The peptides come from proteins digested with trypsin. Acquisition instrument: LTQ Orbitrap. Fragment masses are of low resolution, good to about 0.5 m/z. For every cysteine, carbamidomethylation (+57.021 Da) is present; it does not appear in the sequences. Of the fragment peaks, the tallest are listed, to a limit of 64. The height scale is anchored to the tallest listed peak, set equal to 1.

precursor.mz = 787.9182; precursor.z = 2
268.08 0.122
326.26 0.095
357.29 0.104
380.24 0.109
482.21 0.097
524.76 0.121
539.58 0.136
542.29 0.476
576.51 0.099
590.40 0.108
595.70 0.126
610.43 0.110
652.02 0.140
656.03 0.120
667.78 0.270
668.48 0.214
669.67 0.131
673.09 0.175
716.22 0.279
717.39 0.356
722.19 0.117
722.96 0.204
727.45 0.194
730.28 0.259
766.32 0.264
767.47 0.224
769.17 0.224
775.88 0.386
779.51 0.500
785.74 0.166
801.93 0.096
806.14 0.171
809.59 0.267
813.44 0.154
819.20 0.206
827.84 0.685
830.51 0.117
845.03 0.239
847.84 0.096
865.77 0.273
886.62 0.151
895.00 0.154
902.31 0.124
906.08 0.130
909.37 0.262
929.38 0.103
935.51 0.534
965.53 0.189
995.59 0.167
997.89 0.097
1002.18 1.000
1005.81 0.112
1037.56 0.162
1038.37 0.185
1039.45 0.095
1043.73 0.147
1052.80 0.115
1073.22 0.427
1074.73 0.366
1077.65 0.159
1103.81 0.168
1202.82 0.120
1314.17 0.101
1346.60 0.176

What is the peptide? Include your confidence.
LLAALQAQGS(ph)PAVQK
Match confidence: 0.99
Not ruled out: -

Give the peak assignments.
y3-NH3 = 357.29, b5 = 482.21, y5 = 542.29, b6 = 610.43, y7-H3PO4 = 668.48, y7 = 766.32, b8 = 809.59, b10-H3PO4 = 935.51, y9 = 965.53, y10-H3PO4 = 995.59, b13-H3PO4 = 1202.82

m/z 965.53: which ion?
m/z 965.53 = y9; the last 9 residues (AQGSPAVQK), charge 1+.

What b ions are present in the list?
b5, b6 and b8.

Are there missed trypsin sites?
No missed sites.

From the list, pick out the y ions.
y5, y7 and y9.